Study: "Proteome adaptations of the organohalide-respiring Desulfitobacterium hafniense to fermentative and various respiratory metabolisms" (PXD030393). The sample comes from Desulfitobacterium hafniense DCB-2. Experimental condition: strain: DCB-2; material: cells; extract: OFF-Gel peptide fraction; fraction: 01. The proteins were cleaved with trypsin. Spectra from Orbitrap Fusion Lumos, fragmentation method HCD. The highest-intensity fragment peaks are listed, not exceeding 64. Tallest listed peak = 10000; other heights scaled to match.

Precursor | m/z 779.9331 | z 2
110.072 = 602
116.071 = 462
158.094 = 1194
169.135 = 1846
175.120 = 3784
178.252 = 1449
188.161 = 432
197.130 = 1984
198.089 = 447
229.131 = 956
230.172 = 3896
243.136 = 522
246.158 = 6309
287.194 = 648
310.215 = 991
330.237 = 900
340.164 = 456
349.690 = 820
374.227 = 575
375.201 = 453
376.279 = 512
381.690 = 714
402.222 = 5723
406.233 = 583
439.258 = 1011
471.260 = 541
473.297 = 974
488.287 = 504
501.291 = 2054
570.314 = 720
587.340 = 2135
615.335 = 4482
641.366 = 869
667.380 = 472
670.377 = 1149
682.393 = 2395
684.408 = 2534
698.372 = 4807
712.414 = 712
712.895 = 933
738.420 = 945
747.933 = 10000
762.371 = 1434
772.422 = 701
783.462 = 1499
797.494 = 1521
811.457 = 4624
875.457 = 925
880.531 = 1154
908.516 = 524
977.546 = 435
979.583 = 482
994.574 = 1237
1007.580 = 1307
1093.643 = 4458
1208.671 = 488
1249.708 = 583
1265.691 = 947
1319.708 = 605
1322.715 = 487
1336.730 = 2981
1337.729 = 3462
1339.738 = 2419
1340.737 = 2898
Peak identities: 175.120 y1 +R, 246.158 y2 +A, 375.201 y3 +E, 488.287 y4 +L, 684.408 y6 +PV, 797.494 y7 +L, 287.194 b1 +(tmt)-G, 402.222 b2 +D, 501.291 b3 +V, 615.335 b4 +N, 762.371 b5 +M(ox), 875.457 b6 +L, 158.094 y1-NH3, 229.131 y2-NH3, 471.260 y4-NH3, 667.380 y6-NH3, 880.531 y8-CH4SO, 994.574 y9-CH4SO, 1093.643 y10-CH4SO, 570.314 y10-H2O++, 1208.671 y11-CH4SO, 698.372 b5-CH4SO, 811.457 b6-CH4SO, 908.516 b7-CH4SO, 1007.580 b8-CH4SO, 1249.708 b10-CH4SO, 374.227 a2, 473.297 a3, 587.340 a4, 747.933 precursor-CH4SO++, 310.215 internal-LPV, 439.258 internal-PVLE, 230.172 intact tag
Rank 1: (tmt)-GDVNM(ox)LPVLEAR
Estimated confidence: 99%
Modified residues: a TMT 6/10/11-plex tag on the N-terminus and oxidation on M5
Theoretical neutral mass: 1557.8388 Da
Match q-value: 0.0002
Protein's organism: Desulfitobacterium hafniense
Observed mass: 1557.852 Da
Residues whose order the peaks leave open: P7-V8